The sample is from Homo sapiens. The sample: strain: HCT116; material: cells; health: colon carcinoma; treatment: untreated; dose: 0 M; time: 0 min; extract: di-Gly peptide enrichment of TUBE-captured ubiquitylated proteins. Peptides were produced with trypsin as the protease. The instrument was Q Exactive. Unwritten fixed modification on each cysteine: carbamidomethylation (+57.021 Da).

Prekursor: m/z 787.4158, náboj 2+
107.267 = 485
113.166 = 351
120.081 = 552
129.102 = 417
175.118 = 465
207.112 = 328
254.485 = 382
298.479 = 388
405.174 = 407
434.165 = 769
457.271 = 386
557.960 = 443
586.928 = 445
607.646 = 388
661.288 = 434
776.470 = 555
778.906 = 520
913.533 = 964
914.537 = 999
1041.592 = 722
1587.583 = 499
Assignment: FGNDVQHFK[GG]VLR (fairly high, 90%)
Elemental formula: C71H108N22O19
Monoisotopic mass: 1572.8161 Da
Precursor mass error: +0.6 ppm
Bond coverage: 5 of 11
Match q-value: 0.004
Neutral mass: 1572.817 Da
Order not fixed by the main ion series: F1-D4, F8-L11
Fragment matches: 120.081 (immonium F), 175.118 (y1), 434.165 (b4), 457.271 (y6++), 661.288 (b6), 776.470 (y5), 778.906 (prec-NH3++), 913.533 (y6), 914.537 (y6 isotope), 1041.592 (y7)